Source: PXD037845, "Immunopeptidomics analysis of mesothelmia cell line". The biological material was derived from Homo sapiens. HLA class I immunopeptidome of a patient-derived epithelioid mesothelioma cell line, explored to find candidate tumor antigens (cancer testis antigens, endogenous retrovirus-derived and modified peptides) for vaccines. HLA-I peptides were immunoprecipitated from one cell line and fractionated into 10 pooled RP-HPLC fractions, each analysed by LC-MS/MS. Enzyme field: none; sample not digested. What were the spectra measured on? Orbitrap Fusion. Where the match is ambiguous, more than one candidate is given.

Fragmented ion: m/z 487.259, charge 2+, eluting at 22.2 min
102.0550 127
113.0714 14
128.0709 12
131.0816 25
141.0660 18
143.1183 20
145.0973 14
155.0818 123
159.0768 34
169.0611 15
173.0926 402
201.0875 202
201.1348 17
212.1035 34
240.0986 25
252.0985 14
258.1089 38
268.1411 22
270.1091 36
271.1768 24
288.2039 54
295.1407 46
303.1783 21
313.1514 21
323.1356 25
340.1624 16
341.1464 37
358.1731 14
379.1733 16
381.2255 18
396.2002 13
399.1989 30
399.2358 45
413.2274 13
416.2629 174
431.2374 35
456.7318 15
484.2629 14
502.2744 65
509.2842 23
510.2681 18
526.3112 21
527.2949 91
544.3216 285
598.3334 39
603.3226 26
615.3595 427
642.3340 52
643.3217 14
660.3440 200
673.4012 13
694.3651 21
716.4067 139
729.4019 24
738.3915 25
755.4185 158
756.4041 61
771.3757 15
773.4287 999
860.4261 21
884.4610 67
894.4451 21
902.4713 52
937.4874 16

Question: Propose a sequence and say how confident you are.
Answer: AEGTAQQRL (confidence 99%)

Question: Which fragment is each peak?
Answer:
102.06	Imm-E
131.08	GT-CO internal
141.07	GT-H2O internal
159.08	GT internal
173.09	a2
201.09	b2
240.10	b3-H2O
258.11	b3
271.18	y2-NH3
288.20	y2
341.15	b4-H2O
358.17	GTAQ internal
399.24	y3-NH3
413.23	QQR internal
416.26	y3
484.26	AQQR internal
526.31	y4-H2O
527.29	y4-NH3
544.32	y4
598.33	y5-NH3
615.36	y5
716.41	y6
755.42	y7-H2O
756.40	y7-NH3
773.43	y7
884.46	y8-H2O
902.47	y8